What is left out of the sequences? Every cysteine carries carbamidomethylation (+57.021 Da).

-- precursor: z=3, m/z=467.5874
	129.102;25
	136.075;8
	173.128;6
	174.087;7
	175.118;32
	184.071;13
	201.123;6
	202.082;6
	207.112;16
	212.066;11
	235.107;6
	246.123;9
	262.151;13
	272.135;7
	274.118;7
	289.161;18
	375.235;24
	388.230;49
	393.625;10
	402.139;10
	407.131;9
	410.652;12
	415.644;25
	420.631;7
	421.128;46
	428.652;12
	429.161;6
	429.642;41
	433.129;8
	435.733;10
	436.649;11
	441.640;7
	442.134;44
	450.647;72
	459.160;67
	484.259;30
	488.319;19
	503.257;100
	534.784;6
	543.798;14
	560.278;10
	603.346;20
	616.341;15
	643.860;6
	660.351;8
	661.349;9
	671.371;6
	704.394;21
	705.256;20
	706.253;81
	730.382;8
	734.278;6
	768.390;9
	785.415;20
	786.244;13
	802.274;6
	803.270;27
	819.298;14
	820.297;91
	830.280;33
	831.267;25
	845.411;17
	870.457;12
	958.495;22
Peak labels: 175.118 [y1], 289.161 [y2], 388.230 [y3], 503.257 [y4], 616.341 [y5], 730.382 [y6], 845.411 [y7], 958.495 [y8], 543.798 [y9²⁺], 643.860 [y11²⁺], 202.082 [b2], 671.371 [b6], 785.415 [b7], 272.135 [y2-NH3], 184.071 [b2-H2O], 768.390 [b7-NH3], 174.087 [a2]
Call: NSLKIDNLDVNR [near certain, 99%]
PTMs: none
Elemental formula: C58H101N19O21
Calculated mass: 1399.7419 Da
Precursor mass error: -1.1 ppm
Backbone bonds with an ion: 11 of 11
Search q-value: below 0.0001
From protein: PC4 and SFRS1-interacting protein (PSIP1, O75475)
Protein positions: 361-372
Protein's organism: Homo sapiens
Order not fixed by the main ion series: none

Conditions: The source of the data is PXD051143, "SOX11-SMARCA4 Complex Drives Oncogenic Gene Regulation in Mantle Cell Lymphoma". Sample origin: Homo sapiens. Sample conditions: strain: JVM2; material: nuclear protein extract; genotype: BioID2-SOX11 fusion; treatment: doxycycline 0.1 ug/mL and biotin 50 uM; time: 24 h; extract: streptavidin pull-down of biotinylated proteins. Proteins were subjected to digestion with trypsin. Instrument used: Orbitrap Fusion Lumos. Fragmentation used: HCD.